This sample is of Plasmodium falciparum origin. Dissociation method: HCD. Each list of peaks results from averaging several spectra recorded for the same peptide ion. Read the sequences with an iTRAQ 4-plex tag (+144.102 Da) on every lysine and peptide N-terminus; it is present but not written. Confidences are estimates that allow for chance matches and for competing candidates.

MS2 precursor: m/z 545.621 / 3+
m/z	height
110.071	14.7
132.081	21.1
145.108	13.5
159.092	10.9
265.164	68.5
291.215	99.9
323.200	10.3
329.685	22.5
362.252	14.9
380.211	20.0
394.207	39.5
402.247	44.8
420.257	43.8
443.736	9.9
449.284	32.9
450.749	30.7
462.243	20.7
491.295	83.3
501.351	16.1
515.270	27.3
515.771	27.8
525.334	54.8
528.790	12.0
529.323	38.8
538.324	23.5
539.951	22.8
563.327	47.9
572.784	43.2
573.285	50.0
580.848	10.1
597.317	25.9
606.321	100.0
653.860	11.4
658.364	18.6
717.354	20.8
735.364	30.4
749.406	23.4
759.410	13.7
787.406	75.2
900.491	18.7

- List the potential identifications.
  RLDEELEDAEK - confident, 99%

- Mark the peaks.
  y1 at 291.22, y2 at 420.26, y3 at 491.30, y4 at 606.32, y5 at 735.36, b3 at 529.32, b3^2 at 265.16, b4 at 658.36, b4^2 at 329.69, b5 at 787.41, b5^2 at 394.21, b6 at 900.49, b6^2 at 450.75, b7^2 at 515.27, b8^2 at 572.78, y2-H2O at 402.25, y5-H2O at 717.35, a5 at 759.41, precursor-NH3^3 at 539.95, cleaved tag at 145.11, b7^2 M+1 at 515.77, b8^2 M+1 at 573.29

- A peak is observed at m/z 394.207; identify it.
  m/z 394.207 is b5^2: the first 5 residues (RLDEE), charge 2+.

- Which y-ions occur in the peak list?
  y1, y2, y3, y4 and y5.

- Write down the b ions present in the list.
  b3, b4, b5, b6, b7 and b8.